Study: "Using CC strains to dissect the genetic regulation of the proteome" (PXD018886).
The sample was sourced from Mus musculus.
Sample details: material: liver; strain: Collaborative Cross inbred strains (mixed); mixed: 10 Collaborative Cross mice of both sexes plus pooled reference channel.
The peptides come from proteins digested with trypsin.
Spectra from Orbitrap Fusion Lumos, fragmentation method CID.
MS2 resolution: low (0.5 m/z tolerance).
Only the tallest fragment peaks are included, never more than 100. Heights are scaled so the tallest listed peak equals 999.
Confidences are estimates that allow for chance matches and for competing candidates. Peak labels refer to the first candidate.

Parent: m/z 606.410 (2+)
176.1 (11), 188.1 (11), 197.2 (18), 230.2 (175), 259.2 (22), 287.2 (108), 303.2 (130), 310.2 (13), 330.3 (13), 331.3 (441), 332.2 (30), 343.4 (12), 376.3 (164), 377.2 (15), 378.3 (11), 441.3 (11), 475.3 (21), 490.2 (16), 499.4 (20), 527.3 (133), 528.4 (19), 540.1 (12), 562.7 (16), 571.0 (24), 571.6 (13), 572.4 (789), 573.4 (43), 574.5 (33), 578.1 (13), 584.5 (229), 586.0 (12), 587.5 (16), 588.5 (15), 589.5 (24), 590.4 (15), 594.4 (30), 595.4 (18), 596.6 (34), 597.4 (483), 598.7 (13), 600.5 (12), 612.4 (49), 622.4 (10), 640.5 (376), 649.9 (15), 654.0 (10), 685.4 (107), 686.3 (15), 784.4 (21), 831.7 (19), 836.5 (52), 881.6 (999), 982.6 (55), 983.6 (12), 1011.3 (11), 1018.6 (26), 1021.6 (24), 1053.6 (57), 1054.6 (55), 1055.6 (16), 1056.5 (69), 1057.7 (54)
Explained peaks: 376.3 -> y1 +K(+229.16), 475.3 -> y2 +V, 572.4 -> y3 +P, 685.4 -> y4 +I, 784.4 -> y5 +V, 881.6 -> y6 +P, 331.3 -> b1 +(+229.16)-T, 527.3 -> b3 +PV, 640.5 -> b4 +I, 836.5 -> b6 +PV, 303.2 -> a1, 499.4 -> a3, 612.4 -> a4, 597.4 -> prec-H2O++, 377.2 -> y1 isotope, 528.4 -> b3 isotope, 573.4 -> y3 isotope, 686.3 -> y4 isotope
Likeliest peptide: (+229.16)-TPVIPVK(+229.16) [0.99]
Modifications: a TMT 6/10/11-plex tag on the N-terminus and a TMT 6/10/11-plex tag on K7 | Bond coverage: 6 of 6 | Protein: Protein MTSS 1 (Mtss1, Q8R1S4) | Order not fixed by the main ion series: none